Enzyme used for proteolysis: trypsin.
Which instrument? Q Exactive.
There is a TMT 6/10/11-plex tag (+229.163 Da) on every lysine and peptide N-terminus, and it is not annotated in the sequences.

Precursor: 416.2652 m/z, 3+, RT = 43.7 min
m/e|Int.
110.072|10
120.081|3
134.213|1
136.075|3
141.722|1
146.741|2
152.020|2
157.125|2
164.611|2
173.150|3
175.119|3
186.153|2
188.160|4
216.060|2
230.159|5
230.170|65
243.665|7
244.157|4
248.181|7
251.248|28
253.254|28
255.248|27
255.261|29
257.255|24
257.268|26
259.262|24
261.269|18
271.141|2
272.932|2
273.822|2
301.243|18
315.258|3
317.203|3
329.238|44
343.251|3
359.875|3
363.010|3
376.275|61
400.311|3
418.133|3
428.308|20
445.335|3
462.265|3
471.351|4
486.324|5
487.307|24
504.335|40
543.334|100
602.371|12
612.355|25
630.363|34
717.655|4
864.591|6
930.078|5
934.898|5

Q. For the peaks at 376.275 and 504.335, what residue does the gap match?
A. Subtraction gives 128.060, which matches the residue mass of glutamine (Q) (128.059).

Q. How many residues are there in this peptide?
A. Residue count: 7.

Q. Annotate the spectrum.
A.
- 230.170: whole tag
- 244.157: y2-NH3 2+
- 301.243: a1
- 329.238: b1
- 376.275: y1
- 400.311: a2
- 428.308: b2
- 486.324: y2-H2O
- 487.307: y2-NH3
- 504.335: y2
- 543.334: b3
- 602.371: a4
- 612.355: b4-H2O
- 630.363: b4

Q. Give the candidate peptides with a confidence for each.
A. VVDSLQK
Match probability: 0.99
Alternatives: none in contention

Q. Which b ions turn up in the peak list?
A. b1, b2, b3 and b4.

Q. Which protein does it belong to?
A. thioredoxin-dependent peroxiredoxin (KIW84_072235, A0A9D4ZWX1, Pisum sativum), residues 168 to 174.

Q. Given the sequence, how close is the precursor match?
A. Expected m/z 416.2639; deviation +3.2 ppm.

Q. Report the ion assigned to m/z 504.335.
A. m/z: 504.335 | Ion: y2 | Description: the last 2 residues (QK), charge 1+